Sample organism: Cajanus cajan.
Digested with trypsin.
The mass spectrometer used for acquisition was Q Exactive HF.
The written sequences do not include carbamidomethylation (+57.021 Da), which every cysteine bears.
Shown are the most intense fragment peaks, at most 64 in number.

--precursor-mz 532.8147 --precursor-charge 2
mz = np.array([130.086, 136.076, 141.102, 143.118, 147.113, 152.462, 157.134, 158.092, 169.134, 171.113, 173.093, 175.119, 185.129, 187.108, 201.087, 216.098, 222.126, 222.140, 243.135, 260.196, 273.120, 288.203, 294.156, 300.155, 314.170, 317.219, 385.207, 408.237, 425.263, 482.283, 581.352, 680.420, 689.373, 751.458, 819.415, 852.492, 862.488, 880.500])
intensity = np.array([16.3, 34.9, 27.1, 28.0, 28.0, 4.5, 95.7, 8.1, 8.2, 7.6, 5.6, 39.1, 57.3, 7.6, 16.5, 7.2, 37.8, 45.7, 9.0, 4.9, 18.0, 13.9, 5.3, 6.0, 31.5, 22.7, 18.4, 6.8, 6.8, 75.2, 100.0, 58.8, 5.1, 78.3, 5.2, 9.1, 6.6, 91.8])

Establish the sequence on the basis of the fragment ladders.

The precursor sits at m/z 532.8147 with charge 2+, so the neutral mass is 1063.615 Da.

Here is the y series, read from the C-terminus and starting from water plus a proton (19.018):
y1 175.119: +156.101 = R
y2 288.203: +113.084 = L/I
y3 425.263: +137.060 = H
y4 482.283: +57.020 = G
y5 581.352: +99.069 = V
y6 680.420: +99.068 = V
y7 751.458: +71.038 = A
y8 880.500: +129.042 = E
The gap from the last y ion to the whole peptide (MH+) is 184.12, which corresponds to a gap that fits A + L/I (order open)

The b series is read from the N-terminus and starts from a proton (1.007):
b2 185.129: +184.122 = a gap that fits A + L/I (order open)
b3 314.170: +129.041 = E
b4 385.207: +71.037 = A

Sequence with mass gaps: [gap 184.122]EAVVGHLR. L stands for leucine or isoleucine, which have the same mass.

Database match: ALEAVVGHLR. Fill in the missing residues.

184.122 = AL (calculated 184.121)
Total: 1063.614 Da calculated, 1063.615 Da from the precursor.

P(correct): 0.99
Peak assignments: 581.352 = y(5); 157.134 = a(2); 880.500 = y(8); 751.458 = y(7); 482.283 = y(4); 680.420 = y(6); 185.129 = b(2); 175.119 = y(1); 314.170 = b(3); 143.118 = AV-CO internal; 385.207 = b(4); 201.087 = EA internal; 288.203 = y(2); 243.135 = LE internal; 158.092 = y(1)-NH3; 171.113 = AV internal; 425.263 = y(3); 408.237 = y(3)-NH3; 862.488 = y(8)-H2O; 300.155 = EAV internal; 173.093 = EA-CO internal; 294.156 = VGH internal